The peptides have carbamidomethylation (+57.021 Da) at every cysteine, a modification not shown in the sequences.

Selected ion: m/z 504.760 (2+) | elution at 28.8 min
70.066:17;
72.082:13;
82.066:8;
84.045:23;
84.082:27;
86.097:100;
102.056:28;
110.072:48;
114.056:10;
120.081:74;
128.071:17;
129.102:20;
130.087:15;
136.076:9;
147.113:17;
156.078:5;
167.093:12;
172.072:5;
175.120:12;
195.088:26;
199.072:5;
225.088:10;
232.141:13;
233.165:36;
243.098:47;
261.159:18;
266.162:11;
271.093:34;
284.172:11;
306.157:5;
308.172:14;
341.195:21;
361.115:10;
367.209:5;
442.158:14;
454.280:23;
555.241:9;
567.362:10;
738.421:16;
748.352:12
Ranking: {"[Delta:H(2)C(2)]-EDGNILGHK": 0.90}
PTMs: an acetaldehyde adduct on the N-terminus; Matched intensity: 68%; Source protein: Green fluorescent protein (GFP, P42212); Location: 132-140; Organism: Aequorea victoria; Neutral mass: 1007.505 Da; Residues whose order the peaks leave open: E1-D2, G3-N4
Fragment annotation: 84.045 is imm E-H2O; 84.082 is imm K-NH3; 86.097 is imm L/I; 102.056 is imm E; 110.072 is imm H; 128.071 is a1; 129.102 is y1-H2O; 130.087 is y1-NH3; 147.113 is y1; 167.093 is GH-CO internal; 172.072 is GN internal; 195.088 is GH internal; 243.098 is a2; 266.162 is y2-H2O; 271.093 is b2; 284.172 is y2; 308.172 is LGH internal; 341.195 is y3; 442.158 is b4; 454.280 is y4; 555.241 is b5; 567.362 is y5; 738.421 is y7

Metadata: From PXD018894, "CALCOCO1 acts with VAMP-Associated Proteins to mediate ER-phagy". Source organism: Homo sapiens. The study asks which proteins interact with the autophagy receptor CALCOCO1 and how it mediates ER-phagy. EGFP-CALCOCO1 was immunoprecipitated from stably expressing HEK293 cells and bound proteins were identified by mass spectrometry, filtered against a GFP control pull-down. Conditions of this sample: strain: Flp-In T-REx HEK293; material: cell lysate; genotype: stable expression of EGFP-CALCOCO1; treatment: bait: EGFP-CALCOCO1; extract: GFP immunoprecipitate. Peptides were produced with trypsin as the protease. Peptides were fragmented with HCD and the spectra were recorded on Q Exactive.